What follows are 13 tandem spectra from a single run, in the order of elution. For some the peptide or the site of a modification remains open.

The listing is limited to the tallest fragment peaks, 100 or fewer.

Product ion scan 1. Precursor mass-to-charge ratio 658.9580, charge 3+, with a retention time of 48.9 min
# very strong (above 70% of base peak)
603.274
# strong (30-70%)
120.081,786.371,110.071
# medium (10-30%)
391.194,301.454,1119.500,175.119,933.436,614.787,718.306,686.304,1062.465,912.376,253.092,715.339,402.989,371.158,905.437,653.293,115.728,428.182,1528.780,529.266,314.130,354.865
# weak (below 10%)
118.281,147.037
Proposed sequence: RDVTGEGAFEGHDPDSER picked at isotope +1 - 0.99
Measured neutral mass: 1973.852 Da (M+1 peak)
Residues the ladder does not order: R1-G5, E6-G7, P14-D15, S16-E17
Explained peaks: {"110.071": "imm. H", "120.081": "imm. F", "175.119": "y1", "253.092": "int. HD", "391.194": "y3", "428.182": "y7(2+)", "529.266": "b5", "603.274": "y5", "686.304": "b13(2+)", "715.339": "b7", "718.306": "y6", "786.371": "b8", "912.376": "y8", "933.436": "b9", "1062.465": "b10", "1119.500": "b11"}

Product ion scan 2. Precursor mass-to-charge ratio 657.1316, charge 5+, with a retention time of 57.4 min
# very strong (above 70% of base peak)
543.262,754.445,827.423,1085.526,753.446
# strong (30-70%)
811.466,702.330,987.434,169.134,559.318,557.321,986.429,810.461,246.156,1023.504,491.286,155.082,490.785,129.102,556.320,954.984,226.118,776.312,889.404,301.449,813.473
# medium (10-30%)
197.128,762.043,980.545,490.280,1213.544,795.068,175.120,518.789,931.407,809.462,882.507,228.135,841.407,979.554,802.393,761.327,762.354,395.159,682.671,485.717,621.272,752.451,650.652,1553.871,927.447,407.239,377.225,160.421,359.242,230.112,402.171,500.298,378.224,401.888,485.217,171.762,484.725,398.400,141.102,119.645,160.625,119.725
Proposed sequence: KELSEDVPVTHHAQQGSERPAPAGAEAEALR picked at isotope +1 - 0.90
Measured neutral mass: 3280.622 Da (M+1 peak)
Residues the ladder does not order: K1-D6, T10-H11, A13-G24, A25-E26, A27-E28, A29-L30
Explained peaks: {"175.120": "y1", "359.242": "y3", "559.318": "y5", "682.671": "y20(3+)", "702.330": "b6", "762.043": "y22(3+)", "795.068": "y23(3+)", "827.423": "y24(3+)", "841.407": "b24(3+)", "954.984": "y19(2+)", "1023.504": "y20(2+)"}

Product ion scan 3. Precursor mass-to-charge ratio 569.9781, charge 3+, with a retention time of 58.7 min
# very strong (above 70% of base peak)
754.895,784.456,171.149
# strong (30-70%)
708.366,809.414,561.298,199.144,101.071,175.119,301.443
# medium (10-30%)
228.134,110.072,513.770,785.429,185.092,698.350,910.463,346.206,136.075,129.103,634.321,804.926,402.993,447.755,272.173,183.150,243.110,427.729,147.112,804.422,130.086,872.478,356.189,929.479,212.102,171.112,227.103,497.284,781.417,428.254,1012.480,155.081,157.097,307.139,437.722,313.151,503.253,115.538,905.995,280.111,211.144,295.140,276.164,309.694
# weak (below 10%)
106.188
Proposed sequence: VVIQVREEEQGPAPR picked at isotope +1 - 0.99
Measured neutral mass: 1706.912 Da (M+1 peak)
Residues the ladder does not order: V5-R6, E7-Q10, G11-A13
Explained peaks: {"101.071": "imm. Q", "171.149": "a2", "175.119": "y1", "199.144": "b2", "272.173": "y2", "497.284": "y5", "634.321": "y11(2+)", "698.350": "y12(2+)", "754.895": "y13(2+)", "804.422": "y14(2+)", "804.926": "y14(2+)+i", "1012.480": "y9"}

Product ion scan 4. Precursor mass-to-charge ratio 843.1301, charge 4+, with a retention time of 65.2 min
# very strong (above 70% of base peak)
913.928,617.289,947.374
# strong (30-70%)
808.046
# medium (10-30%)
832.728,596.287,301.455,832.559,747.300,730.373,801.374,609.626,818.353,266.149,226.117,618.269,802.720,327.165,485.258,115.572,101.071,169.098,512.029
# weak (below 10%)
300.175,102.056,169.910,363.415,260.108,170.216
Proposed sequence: KC(+57.02)EAEEAEPPAAMQPQTSETQTSHLPESER picked at isotope +1 - 0.60
Measured neutral mass: 3368.491 Da (M+1 peak)
Explained peaks: {"101.071": "imm. Q", "102.056": "imm. E", "169.098": "int. PA", "226.117": "int. QP", "260.108": "int. MQ", "266.149": "int. PPA", "327.165": "int. PQT", "596.287": "int. PPAAMQ", "609.626": "y16(3+)", "617.289": "y5", "730.373": "y6", "747.300": "b6", "801.374": "y14(2+)", "808.046": "y22(3+)", "913.928": "y16(2+)", "947.374": "b8"}

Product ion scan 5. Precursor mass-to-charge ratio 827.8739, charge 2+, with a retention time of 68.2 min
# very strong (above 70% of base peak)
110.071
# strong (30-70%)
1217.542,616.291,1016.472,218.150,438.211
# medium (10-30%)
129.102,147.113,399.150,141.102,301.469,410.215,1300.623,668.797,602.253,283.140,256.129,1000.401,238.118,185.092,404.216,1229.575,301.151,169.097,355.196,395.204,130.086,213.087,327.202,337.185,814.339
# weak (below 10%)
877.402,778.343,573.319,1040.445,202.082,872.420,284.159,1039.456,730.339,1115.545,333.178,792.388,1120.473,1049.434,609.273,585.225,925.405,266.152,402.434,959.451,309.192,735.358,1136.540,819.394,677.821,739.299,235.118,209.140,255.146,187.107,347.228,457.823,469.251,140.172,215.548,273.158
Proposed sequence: (+43.01)-GTVHPAGDFNPDADAK - 0.80
Measured neutral mass: 1653.733 Da
Explained peaks: {"110.071": "imm. H", "129.102": "y1-18", "130.086": "y1-17", "141.102": "int. PA-28", "147.113": "y1", "169.097": "int. PA", "185.092": "int. PD-28", "202.082": "b2", "213.087": "int. PD", "218.150": "y2", "235.118": "int. HP", "273.158": "a3", "283.140": "b3-18", "301.151": "b3", "333.178": "y3", "399.150": "int. PDAD", "404.216": "y4", "410.215": "a4", "438.211": "b4", "602.253": "int. PAGDFN", "609.273": "y12(2+)", "616.291": "y6", "668.797": "y13-18(2+)", "730.339": "y7", "778.343": "b8", "877.402": "y8", "925.405": "b9", "1039.456": "b10", "1049.434": "y10", "1120.473": "y11", "1217.542": "y12"}

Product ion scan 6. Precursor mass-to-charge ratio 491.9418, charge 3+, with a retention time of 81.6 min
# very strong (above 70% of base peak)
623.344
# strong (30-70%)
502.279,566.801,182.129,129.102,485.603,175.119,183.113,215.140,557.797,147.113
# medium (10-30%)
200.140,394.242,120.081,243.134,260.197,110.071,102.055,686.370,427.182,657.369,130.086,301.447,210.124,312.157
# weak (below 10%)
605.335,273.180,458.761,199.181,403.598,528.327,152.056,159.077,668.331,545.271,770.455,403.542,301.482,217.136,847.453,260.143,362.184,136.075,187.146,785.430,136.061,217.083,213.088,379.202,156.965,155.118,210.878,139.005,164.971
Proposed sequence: QVLESELETLRR picked at isotope +1 - 0.99
Measured neutral mass: 1472.804 Da (M+1 peak)
Residues the ladder does not order: Q1-V2, L7-E8, T9-R11
Explained peaks: {"102.055": "imm. E", "175.119": "y1", "187.146": "int. TL-28", "200.140": "a2", "210.124": "b2-18", "215.140": "int. TL", "217.083": "int. ES", "243.134": "int. LE", "273.180": "y4(2+)", "394.242": "y6(2+)", "458.761": "y7(2+)", "485.603": "p-18(3+)", "502.279": "y8(2+)", "528.327": "y4-17", "557.797": "y9-18(2+)", "566.801": "y9(2+)", "623.344": "y10(2+)", "657.369": "y5-17", "668.331": "b6-18", "770.455": "y6-17"}

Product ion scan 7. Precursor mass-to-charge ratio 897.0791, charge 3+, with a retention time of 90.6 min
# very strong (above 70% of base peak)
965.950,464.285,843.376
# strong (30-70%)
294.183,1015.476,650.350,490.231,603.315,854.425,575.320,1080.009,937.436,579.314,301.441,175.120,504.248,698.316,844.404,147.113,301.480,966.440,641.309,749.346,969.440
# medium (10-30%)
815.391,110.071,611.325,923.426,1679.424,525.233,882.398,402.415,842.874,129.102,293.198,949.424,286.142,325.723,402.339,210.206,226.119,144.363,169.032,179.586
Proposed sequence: ELRGEEEPPQAGPAEEDGGEAFAFR picked at isotope +1 - 0.90
Measured neutral mass: 2688.215 Da (M+1 peak)
Residues the ladder does not order: E1-E7, P8-G12, P13-E16, G18-E20, A21-F24
Explained peaks: {"175.120": "y1", "611.325": "y5", "698.316": "y13(2+)", "815.391": "a7", "843.376": "b7", "854.425": "y8", "923.426": "y18(2+)", "969.440": "y9"}

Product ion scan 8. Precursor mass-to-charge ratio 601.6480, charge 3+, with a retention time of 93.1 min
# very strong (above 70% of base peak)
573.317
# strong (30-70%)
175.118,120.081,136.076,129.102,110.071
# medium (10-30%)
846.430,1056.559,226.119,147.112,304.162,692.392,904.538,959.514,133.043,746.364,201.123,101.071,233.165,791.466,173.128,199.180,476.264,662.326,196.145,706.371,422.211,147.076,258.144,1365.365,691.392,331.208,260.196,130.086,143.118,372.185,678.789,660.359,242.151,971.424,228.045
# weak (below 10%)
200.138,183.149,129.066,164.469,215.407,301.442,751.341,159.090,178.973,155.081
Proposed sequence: SSSINKEPIC(+57.02)LPGIMR picked at isotope +1 - 0.90
Measured neutral mass: 1801.922 Da (M+1 peak)
Residues the ladder does not order: S1-E7, C10-L11, G13-M15
Explained peaks: {"133.043": "imm. C(cam)", "147.076": "a2", "175.118": "y1", "372.185": "int. NKE", "422.211": "b8(2+)", "476.264": "y4", "573.317": "y5", "746.364": "b7", "846.430": "y7", "959.514": "y8", "1056.559": "y9"}

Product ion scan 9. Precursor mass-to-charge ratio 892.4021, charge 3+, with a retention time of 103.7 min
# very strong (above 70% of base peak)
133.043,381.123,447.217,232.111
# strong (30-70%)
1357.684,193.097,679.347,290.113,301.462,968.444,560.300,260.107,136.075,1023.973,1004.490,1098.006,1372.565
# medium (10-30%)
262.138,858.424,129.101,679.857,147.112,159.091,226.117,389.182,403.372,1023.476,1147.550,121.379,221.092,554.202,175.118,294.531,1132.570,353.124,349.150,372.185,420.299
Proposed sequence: GYC(+57.02)VMQGYWGDPQKTDEVIGQDK picked at isotope +1 - 0.99
Measured neutral mass: 2674.184 Da (M+1 peak)
Residues the ladder does not order: G1-Y2, M5-Q6, G7-Y8, W9-D11, P12-Q13, T15-V18, G20-Q21
Explained peaks: {"129.101": "y1-18", "133.043": "imm. C(cam)", "136.075": "imm. Y", "147.112": "y1", "159.091": "imm. W", "193.097": "a2", "221.092": "b2", "226.117": "int. PQ", "232.111": "int. C(+57.02)V-28", "260.107": "int. C(+57.02)V", "262.138": "y2", "349.150": "int. QGY", "353.124": "a3", "372.185": "y3-18", "381.123": "b3", "447.217": "y4", "560.300": "y5", "679.347": "y12(2+)", "858.424": "y15(2+)", "968.444": "y17(2+)", "1004.490": "y9", "1023.476": "y18-18(2+)", "1023.973": "y18-17(2+)", "1098.006": "y19(2+)", "1132.570": "y10", "1147.550": "y20(2+)", "1357.684": "y12"}

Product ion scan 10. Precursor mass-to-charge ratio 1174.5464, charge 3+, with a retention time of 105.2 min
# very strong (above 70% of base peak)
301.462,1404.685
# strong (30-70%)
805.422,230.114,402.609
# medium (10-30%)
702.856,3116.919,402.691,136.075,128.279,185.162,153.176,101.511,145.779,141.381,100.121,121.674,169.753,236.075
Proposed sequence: AYTQEGITQGTEETGDTVYAPYTTHFQLQNR picked at isotope +2 - 0.55
Measured neutral mass: 3520.617 Da (M+2 peak)
Explained peaks: {"136.075": "imm. Y", "702.856": "y11(2+)", "805.422": "y6", "1404.685": "y11"}

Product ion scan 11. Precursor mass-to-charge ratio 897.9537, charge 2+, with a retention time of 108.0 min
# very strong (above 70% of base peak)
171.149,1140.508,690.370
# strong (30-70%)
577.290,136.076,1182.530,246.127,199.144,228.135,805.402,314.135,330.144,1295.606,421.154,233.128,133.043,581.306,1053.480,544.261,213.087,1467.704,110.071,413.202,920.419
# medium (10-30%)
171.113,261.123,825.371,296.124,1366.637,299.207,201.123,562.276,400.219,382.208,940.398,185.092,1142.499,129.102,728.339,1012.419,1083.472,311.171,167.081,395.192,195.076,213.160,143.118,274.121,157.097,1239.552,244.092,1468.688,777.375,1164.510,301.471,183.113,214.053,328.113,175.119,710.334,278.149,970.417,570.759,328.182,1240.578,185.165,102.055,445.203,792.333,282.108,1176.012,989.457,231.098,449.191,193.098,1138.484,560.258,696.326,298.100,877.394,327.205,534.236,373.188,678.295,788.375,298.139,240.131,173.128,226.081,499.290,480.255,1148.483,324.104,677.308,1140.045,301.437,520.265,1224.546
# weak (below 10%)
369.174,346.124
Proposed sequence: VAGVTAIELDEDTGTFR picked at isotope +1 - 0.99
Measured neutral mass: 1793.893 Da (M+1 peak)
Residues the ladder does not order: V1-A2, G14-F16
Explained peaks: {"102.055": "imm. E", "143.118": "a2", "171.113": "b2", "175.119": "y1", "228.135": "b3", "299.207": "a4", "327.205": "b4", "480.255": "y4", "499.290": "b6", "581.306": "y5", "696.326": "y6", "825.371": "y7", "940.398": "y8", "1053.480": "y9", "1164.510": "y10-18", "1182.530": "y10", "1295.606": "y11", "1366.637": "y12", "1467.704": "y13"}

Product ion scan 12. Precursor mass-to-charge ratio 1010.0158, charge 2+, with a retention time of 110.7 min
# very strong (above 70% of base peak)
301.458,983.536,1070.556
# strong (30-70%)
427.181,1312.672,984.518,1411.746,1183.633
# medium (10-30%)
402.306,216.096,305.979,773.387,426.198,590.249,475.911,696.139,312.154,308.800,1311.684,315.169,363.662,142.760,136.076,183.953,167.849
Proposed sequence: QSLDYVELSPLTQGSPQR picked at isotope +1 - 0.90
Measured neutral mass: 2018.017 Da (M+1 peak)
Residues the ladder does not order: Q1-S2, L3-Y5, P10-L11, T12-R18
Explained peaks: {"136.076": "imm. Y", "216.096": "b2", "312.154": "b3-17", "426.198": "b4-18", "427.181": "b4-17", "590.249": "b5-17", "773.387": "y7", "983.536": "y9", "1070.556": "y10", "1183.633": "y11", "1312.672": "y12", "1411.746": "y13"}

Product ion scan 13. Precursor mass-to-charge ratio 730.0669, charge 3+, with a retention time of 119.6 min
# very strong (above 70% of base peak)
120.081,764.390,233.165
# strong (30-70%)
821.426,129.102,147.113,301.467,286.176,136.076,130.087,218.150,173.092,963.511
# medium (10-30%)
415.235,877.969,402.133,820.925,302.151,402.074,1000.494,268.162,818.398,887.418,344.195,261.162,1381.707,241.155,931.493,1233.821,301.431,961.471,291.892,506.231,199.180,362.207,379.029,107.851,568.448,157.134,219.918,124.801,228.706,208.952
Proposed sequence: IFTALLPFC(+57.02)RPGPEGQLAAK picked at isotope +2 - 0.90
Measured neutral mass: 2187.179 Da (M+2 peak)
Residues the ladder does not order: I1-F2, A4-L5, P7-A18
Explained peaks: {"120.081": "imm. F", "129.102": "y1-18", "130.087": "y1-17", "147.113": "y1", "173.092": "int. TA", "218.150": "y2", "233.165": "a2", "261.162": "b2", "286.176": "int. TAL", "344.195": "b3-18", "362.207": "b3", "415.235": "b4-18", "764.390": "y14(2+)", "820.925": "y15(2+)", "821.426": "y15(2+)+i", "963.511": "y18(2+)"}

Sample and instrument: Sampled organism(s): Sus scrofa domesticus. Protease: trypsin. Setup: Q Exactive HF, HCD.